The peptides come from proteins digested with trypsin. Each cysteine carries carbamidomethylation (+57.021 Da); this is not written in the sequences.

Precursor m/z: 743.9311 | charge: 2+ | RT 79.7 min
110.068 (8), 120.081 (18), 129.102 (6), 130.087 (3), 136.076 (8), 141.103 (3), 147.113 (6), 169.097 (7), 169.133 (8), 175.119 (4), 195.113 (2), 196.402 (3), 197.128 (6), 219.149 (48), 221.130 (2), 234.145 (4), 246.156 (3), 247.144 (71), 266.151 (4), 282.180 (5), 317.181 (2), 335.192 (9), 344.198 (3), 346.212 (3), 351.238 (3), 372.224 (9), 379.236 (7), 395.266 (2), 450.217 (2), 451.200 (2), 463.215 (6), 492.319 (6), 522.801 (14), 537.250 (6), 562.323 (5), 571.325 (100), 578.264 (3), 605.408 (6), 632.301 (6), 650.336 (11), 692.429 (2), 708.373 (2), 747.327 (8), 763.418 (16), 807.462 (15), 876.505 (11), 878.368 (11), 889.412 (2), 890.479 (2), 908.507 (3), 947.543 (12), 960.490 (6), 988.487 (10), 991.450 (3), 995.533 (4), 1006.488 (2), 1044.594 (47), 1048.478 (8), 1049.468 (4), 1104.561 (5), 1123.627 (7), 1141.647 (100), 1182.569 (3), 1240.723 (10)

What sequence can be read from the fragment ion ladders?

At charge 2+, a precursor m/z of 743.9311 gives a neutral mass of 1485.848 Da.

y series (read from the C-terminus; start 19.018, water plus a proton):
y1 147.113: +128.095 = K
y2 234.145: +87.032 = S
y3 335.192: +101.047 = T
y4 450.217: +115.025 = D
y5 537.250: +87.033 = S
y6 650.336: +113.086 = L/I
y7 763.418: +113.082 = L/I
y8 876.505: +113.087 = L/I
y9 947.543: +71.038 = A
y10 1044.594: +97.051 = P
y11 1141.647: +97.053 = P
y12 1240.723: +99.076 = V
From the last y ion to the intact peptide (MH+): 246.13 = perhaps F + V (order unknown)

Here is the b series, read from the N-terminus and starting from a proton (1.007):
b2 247.144: +246.137 = perhaps F + V (order unknown)
b3 346.212: +99.068 = V

The steps fix <246.137>VPPALLLSDTSK, where a mass stands for residues that they leave open. Read L as L or I.

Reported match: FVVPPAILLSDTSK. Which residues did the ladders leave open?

246.137 = FV (calculated 246.137)
Total: 1485.844 Da calculated, 1485.848 Da from the precursor.

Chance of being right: 99%
Fragment assignments: y1+ at 147.113 | y2+ at 234.145 | y3+ at 335.192 | y4+ at 450.217 | y5+ at 537.250 | y6+ at 650.336 | y7+ at 763.418 | y8+ at 876.505 | y9+ at 947.543 | y10+ at 1044.594 | y10++ at 522.801 | y11+ at 1141.647 | y11++ at 571.325 | y12+ at 1240.723 | b2+ at 247.144 | b3+ at 346.212 | y1-H2O+ at 129.102 | y1-NH3+ at 130.087 | y3-H2O+ at 317.181 | y11-H2O+ at 1123.627 | y11-H2O++ at 562.323 | a2+ at 219.149 | int PA-CO at 141.103 | int PA at 169.097 | int VP-CO at 169.133 | int PP at 195.113 | int VP at 197.128 | int PPA at 266.151 | int PAI at 282.180 | int PPAI at 379.236 | int PAIL at 395.266 | int PPAIL at 492.319 | Imm-F at 120.081
Apparently also in the isolation window: QFGYVILTTSAGIMDQEEAR/3 at m/z 743.70, with y1+ at 175.119 | y2+ at 246.156 | y5+ at 632.301 | b6+ at 708.373 | y6+ at 747.327 | y7+ at 878.368 | y8+ at 991.450 | y9+ at 1048.478